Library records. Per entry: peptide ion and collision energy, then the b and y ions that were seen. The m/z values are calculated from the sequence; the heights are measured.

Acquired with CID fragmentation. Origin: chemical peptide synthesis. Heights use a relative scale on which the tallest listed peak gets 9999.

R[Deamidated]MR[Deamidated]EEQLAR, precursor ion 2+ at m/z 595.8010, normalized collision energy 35
175.12 = 1800 (y1)
244.15 = 600 (y4^2)
246.16 = 6401 (y2)
289.13 = 1200 (b2)
359.24 = 3501 (y3)
446.22 = 1600 (b3)
451.74 = 2700 (y7^2)
473.23 = 500 (b7^2)
487.30 = 4699 (y4)
508.75 = 2400 (b8^2)
517.26 = 7797 (y8^2)
616.34 = 4799 (y5)
704.30 = 3200 (b5)
745.38 = 9999 (y6)
832.36 = 400 (b6)
902.47 = 5400 (y7)
945.45 = 1000 (b7)
1016.48 = 1500 (b8)
1033.51 = 1800 (y8)

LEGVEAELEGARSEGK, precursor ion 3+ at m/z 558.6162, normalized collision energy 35
243.13 = 800 (b2)
300.16 = 100 (b3)
399.22 = 200 (b4)
538.27 = 100 (y10^2)
573.79 = 400 (y11^2)
638.31 = 1899 (y12^2)
687.85 = 300 (y13^2)
716.36 = 9999 (y14^2)
735.86 = 100 (b14^2)
780.88 = 1300 (y15^2)

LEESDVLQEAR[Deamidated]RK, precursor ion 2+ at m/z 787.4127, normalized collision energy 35
243.13 = 1500 (b2)
303.21 = 9999 (y2)
372.18 = 2199 (b3)
459.21 = 400 (b4)
460.30 = 1300 (y3)
500.80 = 2099 (y8^2)
531.34 = 4199 (y4)
558.31 = 1000 (y9^2)
574.24 = 3601 (b5)
601.83 = 5000 (y10^2)
636.31 = 3401 (b11^2)
660.38 = 5800 (y5)
666.35 = 9799 (y11^2)
673.30 = 3601 (b6)
714.36 = 1999 (b12^2)
730.87 = 2199 (y12^2)
901.52 = 7001 (y7)
914.45 = 1800 (b8)
1000.59 = 6098 (y8)
1043.49 = 3601 (b9)
1114.53 = 2500 (b10)
1115.62 = 2199 (y9)
1202.65 = 700 (y10)
1271.61 = 600 (b11)
1331.69 = 900 (y11)
1427.71 = 1200 (b12)

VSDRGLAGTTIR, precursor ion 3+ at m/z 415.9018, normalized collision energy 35
175.12 = 200 (y1)
187.11 = 1200 (b2)
245.65 = 500 (y4^2)
274.16 = 400 (y5^2)
288.20 = 1000 (y2)
302.13 = 200 (b3)
309.68 = 500 (y6^2)
314.67 = 2600 (b6^2)
350.19 = 3300 (b7^2)
378.70 = 1000 (b8^2)
389.25 = 2500 (y3)
394.73 = 200 (y8^2)
429.23 = 300 (b9^2)
458.24 = 100 (b4)
472.79 = 400 (y9^2)
479.75 = 300 (b10^2)
490.30 = 1600 (y4)
515.26 = 100 (b5)
530.30 = 5898 (y10^2)
547.32 = 5000 (y5)
573.81 = 9999 (y11^2)
618.36 = 1999 (y6)
628.34 = 3000 (b6)
699.38 = 1800 (b7)
756.40 = 400 (b8)

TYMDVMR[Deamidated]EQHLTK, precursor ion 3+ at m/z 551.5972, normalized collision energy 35
265.12 = 900 (b2)
522.27 = 200 (y8^2)
571.80 = 200 (y9^2)
629.32 = 900 (y10^2)
694.84 = 9999 (y11^2)
755.40 = 100 (y6)
776.37 = 400 (y12^2)

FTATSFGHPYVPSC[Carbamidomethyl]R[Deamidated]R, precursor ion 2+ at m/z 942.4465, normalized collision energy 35
518.26 = 100 (y8^2)
579.27 = 100 (y4)
586.79 = 100 (y9^2)
655.31 = 100 (b6)
676.32 = 6000 (y5)
688.83 = 100 (y11^2)
712.33 = 200 (b7)
732.35 = 400 (y12^2)
775.39 = 900 (y6)
776.85 = 100 (b14^2)
782.87 = 500 (y13^2)
818.39 = 500 (y14^2)
849.39 = 6098 (b8)
1035.50 = 9999 (y8)
1109.51 = 1100 (b10)
1172.56 = 1000 (y9)
1208.57 = 6899 (b11)
1229.58 = 1200 (y10)
1376.65 = 200 (y11)
1463.68 = 200 (y12)